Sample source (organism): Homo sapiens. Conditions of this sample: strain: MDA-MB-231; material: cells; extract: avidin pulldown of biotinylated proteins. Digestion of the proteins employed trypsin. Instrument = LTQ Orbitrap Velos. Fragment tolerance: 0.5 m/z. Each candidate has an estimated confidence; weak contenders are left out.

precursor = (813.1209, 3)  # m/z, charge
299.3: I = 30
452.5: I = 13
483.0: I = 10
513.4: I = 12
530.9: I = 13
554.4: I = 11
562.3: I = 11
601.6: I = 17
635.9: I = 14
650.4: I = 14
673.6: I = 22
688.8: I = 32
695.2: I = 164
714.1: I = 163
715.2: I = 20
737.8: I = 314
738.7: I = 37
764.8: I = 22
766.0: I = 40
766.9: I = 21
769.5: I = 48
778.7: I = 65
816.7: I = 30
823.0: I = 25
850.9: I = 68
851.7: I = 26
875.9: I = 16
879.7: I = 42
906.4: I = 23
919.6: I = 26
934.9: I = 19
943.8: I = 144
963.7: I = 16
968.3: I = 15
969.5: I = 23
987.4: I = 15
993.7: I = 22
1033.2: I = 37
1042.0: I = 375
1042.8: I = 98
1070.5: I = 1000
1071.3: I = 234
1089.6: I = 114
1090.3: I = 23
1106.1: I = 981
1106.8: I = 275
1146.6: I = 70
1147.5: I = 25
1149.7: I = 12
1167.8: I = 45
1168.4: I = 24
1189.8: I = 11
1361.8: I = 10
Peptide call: NLAGPVE(cam)IIGNIMEISNLLNKK (35%)
Precursor neutral mass: 2436.341 Da
Peak identities: b3 299.3, y18+++ 695.2, y19+++ 714.1, y13++ or y20+++ 737.8, y7 816.7, y15++ 850.9, y16++ 943.8, y18++ 1042.0, y19++ 1070.5, y20++ 1106.1